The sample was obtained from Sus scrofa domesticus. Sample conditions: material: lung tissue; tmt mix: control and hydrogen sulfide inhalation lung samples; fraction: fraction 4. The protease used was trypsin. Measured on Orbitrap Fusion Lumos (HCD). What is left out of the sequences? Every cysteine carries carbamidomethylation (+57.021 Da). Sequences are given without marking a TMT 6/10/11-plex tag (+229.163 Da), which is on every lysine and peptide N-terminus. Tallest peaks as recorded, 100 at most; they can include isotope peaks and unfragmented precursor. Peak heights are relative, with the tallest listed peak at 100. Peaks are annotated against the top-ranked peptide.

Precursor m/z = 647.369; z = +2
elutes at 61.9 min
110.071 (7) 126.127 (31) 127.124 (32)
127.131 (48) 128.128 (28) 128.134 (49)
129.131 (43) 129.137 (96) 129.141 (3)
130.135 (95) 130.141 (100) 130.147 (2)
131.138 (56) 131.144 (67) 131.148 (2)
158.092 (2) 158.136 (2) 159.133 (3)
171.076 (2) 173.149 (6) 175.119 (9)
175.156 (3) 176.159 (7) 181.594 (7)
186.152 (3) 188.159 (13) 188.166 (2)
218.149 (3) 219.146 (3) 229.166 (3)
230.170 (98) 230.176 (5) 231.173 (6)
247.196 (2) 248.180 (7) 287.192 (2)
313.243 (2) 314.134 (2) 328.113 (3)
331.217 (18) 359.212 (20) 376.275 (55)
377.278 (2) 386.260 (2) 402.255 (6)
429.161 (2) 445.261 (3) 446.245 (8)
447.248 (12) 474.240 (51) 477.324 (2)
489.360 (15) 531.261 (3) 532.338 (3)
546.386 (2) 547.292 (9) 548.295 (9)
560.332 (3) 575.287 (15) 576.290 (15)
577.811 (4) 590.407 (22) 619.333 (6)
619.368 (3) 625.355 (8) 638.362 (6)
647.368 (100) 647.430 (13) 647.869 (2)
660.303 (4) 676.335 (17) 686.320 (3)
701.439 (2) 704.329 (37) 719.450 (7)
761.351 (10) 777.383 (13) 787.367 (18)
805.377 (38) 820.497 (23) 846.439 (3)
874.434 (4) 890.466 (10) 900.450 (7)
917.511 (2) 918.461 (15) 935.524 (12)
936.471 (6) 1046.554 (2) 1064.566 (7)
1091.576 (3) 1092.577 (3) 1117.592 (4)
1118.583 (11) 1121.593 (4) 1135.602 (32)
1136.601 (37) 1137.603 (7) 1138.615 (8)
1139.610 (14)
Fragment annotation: {"376.275": "y1 +K", "489.360": "y2 +I", "590.407": "y3 +T", "719.450": "y4 +E", "820.497": "y5 +T", "935.524": "y6 +D", "359.212": "b1 +E", "474.240": "b2 +D", "575.287": "b3 +T", "704.329": "b4 +E", "805.377": "b5 +T", "918.461": "b6 +I", "701.439": "y4-H2O", "917.511": "y6-H2O", "686.320": "b4-H2O", "787.367": "b5-H2O", "900.450": "b6-H2O", "331.217": "a1", "446.245": "a2", "547.292": "a3", "676.335": "a4", "777.383": "a5", "890.466": "a6", "638.362": "precursor-H2O++", "647.368": "precursor++", "230.170": "cleaved tag", "126.127": "reporter", "127.124": "reporter", "127.131": "reporter", "128.128": "reporter", "128.134": "reporter", "129.131": "reporter", "129.137": "reporter", "129.141": "reporter", "130.135": "reporter", "130.141": "reporter", "130.147": "reporter", "131.138": "reporter", "131.144": "reporter", "131.148": "reporter", "231.173": "cleaved tag 13C", "377.278": "y1 13C", "647.869": "precursor++ 13C"}
Match: EDTETIK
Match probability: 99%
Formula: C50[13C]8H98N10[15N]2O20
Theoretical neutral mass: 1292.7229 Da
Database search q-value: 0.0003
Order not fixed by the main ion series: none